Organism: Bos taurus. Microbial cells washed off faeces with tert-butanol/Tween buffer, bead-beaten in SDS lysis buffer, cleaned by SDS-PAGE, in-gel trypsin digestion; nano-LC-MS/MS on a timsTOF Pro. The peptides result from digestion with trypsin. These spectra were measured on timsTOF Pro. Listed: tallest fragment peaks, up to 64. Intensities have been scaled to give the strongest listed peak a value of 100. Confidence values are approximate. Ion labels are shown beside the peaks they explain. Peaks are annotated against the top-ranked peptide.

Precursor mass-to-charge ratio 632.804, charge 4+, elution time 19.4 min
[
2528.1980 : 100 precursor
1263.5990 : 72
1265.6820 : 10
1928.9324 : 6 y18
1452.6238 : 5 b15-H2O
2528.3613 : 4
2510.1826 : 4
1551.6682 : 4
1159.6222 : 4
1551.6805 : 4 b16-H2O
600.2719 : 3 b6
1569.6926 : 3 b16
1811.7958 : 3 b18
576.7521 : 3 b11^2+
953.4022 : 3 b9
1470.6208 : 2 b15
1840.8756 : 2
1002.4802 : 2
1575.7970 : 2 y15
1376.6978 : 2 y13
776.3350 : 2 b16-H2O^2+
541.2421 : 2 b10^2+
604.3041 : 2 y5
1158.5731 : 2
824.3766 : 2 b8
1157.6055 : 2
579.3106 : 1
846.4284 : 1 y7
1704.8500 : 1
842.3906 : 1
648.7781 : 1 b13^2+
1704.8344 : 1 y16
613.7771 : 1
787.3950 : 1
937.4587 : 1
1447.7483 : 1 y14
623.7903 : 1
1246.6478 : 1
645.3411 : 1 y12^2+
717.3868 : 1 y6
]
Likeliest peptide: RAEAGDSHEQASGSSVLELEKGDR
How sure: confident
Mods: none | Molecular formula: C101H166N34O42 | Calculated monoisotopic mass: 2527.1899 Da | Intensity explained: 56% | Measured neutral mass: 2527.187 Da | Stretches of unproven order: R1-D6, S7-H8, E20-R24